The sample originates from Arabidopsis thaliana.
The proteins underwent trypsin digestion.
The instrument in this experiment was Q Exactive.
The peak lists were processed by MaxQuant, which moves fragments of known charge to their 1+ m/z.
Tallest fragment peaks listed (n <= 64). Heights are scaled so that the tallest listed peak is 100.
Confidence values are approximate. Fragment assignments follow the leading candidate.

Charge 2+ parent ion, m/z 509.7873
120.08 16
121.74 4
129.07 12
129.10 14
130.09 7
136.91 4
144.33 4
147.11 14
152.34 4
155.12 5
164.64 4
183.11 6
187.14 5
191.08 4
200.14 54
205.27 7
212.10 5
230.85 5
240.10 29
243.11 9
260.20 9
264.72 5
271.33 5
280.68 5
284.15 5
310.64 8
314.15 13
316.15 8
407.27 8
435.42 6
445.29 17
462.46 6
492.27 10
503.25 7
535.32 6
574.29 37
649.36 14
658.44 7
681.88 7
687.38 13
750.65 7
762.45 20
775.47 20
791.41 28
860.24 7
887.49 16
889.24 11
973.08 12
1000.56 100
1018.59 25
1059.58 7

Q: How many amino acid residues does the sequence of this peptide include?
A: It has 8 residues.

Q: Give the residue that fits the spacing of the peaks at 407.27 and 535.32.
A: The observed gap, 128.05, agrees with the residue mass of glutamine (Q), 128.06.

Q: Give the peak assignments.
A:
- 120.08: imm F
- 129.10: y1-H2O
- 130.09: y1-NH3
- 147.11: y1
- 240.10: b2-NH3
- 260.20: y2
- 407.27: y3
- 535.32: y4
- 649.36: y5
- 762.45: y6

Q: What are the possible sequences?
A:
1) QQLNQFLK (99%)

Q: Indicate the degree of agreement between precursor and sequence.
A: The calculated value is m/z 509.7876, and the resulting error is -0.7 ppm.

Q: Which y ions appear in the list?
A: y1, y2, y3, y4, y5 and y6.

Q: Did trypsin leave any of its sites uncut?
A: Missed sites: 0.